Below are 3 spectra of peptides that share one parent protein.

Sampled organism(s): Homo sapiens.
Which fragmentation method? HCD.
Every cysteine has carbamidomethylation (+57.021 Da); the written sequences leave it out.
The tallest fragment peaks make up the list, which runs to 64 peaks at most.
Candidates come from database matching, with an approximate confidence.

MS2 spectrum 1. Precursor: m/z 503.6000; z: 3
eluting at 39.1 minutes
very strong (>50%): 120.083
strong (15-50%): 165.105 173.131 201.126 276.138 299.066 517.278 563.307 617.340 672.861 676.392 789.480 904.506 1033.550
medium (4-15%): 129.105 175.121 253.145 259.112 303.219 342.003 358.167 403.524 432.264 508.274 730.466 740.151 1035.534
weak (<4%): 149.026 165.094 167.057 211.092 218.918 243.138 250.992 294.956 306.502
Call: FQSLEDLIMEKR (prob. 0.99)
Interpreted peaks: 120.08 is imm. F, 173.13 is int. SL-CO, 175.12 is y1, 201.13 is int. SL, 243.14 is int. LE, 259.11 is b2-NH3, 276.14 is b2, 303.22 is y2, 358.17 is int. LED, 432.26 is y3, 508.27 is y8-H2O^2+, 517.28 is y8^2+, 563.31 is y4, 617.34 is y10^2+, 672.86 is y11-NH3^2+, 676.39 is y5, 789.48 is y6, 904.51 is y7, 1033.55 is y8

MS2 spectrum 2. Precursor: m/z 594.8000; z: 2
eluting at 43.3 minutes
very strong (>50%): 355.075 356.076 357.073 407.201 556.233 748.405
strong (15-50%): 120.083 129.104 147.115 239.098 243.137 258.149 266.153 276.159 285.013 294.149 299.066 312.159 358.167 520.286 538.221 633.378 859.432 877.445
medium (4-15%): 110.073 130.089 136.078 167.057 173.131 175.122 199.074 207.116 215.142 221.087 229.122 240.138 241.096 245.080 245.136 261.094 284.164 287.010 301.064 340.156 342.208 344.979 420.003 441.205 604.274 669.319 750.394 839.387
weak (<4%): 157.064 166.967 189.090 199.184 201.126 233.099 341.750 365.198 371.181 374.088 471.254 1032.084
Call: (pyro)-QSLEDLIMEK (prob. 0.99)
Interpreted peaks: 129.10 is y1-H2O, 130.09 is y1-NH3, 147.12 is y1, 173.13 is int. SL-CO, 199.07 is b2, 201.13 is int. SL, 215.14 is int. LE-CO, 229.12 is int. DL, 233.10 is int. ME-CO, 243.14 is int. LE, 245.08 is int. ED, 245.14 is int. IM, 258.15 is y2-H2O, 261.09 is int. ME, 276.16 is y2, 284.16 is a3, 294.15 is b3-H2O, 312.16 is b3, 340.16 is int. LED-H2O, 342.21 is int. DLI, 358.17 is int. LED, 407.20 is y3, 441.21 is b4, 471.25 is int. LEDL, 520.29 is y4, 538.22 is b5-H2O, 556.23 is b5, 633.38 is y5, 669.32 is b6, 748.41 is y6, 859.43 is y7-H2O, 877.45 is y7

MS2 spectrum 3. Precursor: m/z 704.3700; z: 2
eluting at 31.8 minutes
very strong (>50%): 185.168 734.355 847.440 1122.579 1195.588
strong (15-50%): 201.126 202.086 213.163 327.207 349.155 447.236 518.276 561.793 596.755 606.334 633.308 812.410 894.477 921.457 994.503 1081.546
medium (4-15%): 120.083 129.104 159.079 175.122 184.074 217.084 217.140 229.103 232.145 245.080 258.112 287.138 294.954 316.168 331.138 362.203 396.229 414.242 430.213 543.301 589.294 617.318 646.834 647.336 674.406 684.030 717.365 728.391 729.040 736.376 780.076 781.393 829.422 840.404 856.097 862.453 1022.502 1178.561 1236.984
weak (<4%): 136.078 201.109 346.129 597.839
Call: VINSFLTDASQGR (prob. 0.99)
Interpreted peaks: 120.08 is imm. F, 159.08 is int. AS, 175.12 is y1, 184.07 is int. NS-H2O, 185.17 is a2, 202.09 is int. NS, 213.16 is b2, 217.08 is int. TD, 232.15 is y2, 287.14 is int. ASQ, 327.21 is b3, 349.16 is int. NSF, 396.23 is b4-H2O, 414.24 is b4, 430.21 is y4-NH3, 447.24 is y4, 518.28 is y5, 543.30 is b5-H2O, 589.29 is y11-H2O^2+, 633.31 is y6, 734.36 is y7, 829.42 is y8-H2O, 847.44 is y8, 994.50 is y9, 1081.55 is y10, 1178.56 is y11-NH3, 1195.59 is y11

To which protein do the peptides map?
Protein LRATD2 (LRATD2, Q96KN1).

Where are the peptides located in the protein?
VINSFLTDASQGR (150-162), FQSLEDLIMEKR (244-255), QSLEDLIMEK (245-254).

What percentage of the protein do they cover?
25 of 310 amino acid residues (8%).